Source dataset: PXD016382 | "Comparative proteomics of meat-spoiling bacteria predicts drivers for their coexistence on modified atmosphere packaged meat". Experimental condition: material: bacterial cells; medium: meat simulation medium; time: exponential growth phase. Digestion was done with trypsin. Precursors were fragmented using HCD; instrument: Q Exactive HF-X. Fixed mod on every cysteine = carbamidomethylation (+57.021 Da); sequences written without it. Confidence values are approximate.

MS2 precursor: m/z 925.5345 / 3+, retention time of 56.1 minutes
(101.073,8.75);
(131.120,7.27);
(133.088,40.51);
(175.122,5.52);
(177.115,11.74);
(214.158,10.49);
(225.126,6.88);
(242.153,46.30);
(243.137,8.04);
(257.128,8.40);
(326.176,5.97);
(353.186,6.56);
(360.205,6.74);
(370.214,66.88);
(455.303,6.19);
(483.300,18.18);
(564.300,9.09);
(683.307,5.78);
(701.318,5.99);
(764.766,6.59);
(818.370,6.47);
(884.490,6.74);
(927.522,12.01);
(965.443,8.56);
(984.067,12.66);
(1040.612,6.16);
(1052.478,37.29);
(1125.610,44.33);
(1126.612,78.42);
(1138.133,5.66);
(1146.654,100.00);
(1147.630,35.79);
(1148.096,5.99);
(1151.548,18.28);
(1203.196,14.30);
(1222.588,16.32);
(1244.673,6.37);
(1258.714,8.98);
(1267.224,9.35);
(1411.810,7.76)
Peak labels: 1411.810 [y14], 927.522 [y18^2+], 984.067 [y19^2+ +L], 1040.612 [y20^2+ +I], 1146.654 [y22^2+ +PD], 1203.196 [y23^2+ +L], 1267.224 [y24^2+ +Q], 242.153 [b2 +IQ], 370.214 [b3 +Q], 483.300 [b4 +L], 1138.133 [y22-NH3^2+], 1258.714 [y24-NH3^2+], 225.126 [b2-NH3], 353.186 [b3-NH3], 214.158 [a2], 455.303 [a4], 257.128 [internal-QQ], 326.176 [internal-LPD], 101.073 [immonium Q]
Top candidate: IQQLPDILSNQIAAGEVVERPASVVK (prob. 90%)
Mods: none | Error: +17.2 ppm | Cleavages seen: 7 of 25 | Protein match: DNA mismatch repair protein MutL (mutL, A0A2X0S420) | Residues: 5-30 | Protein's organism: Brochothrix thermosphacta
Further peaks fit a co-eluting peptide: SLDEGQAVSFDVEDGQR/2 at m/z 926.44, with 175.122 [y1], 360.205 [y3], 701.318 [b7], 965.443 [y8], 1052.478 [y9], 1151.548 [y10], 1222.588 [y11]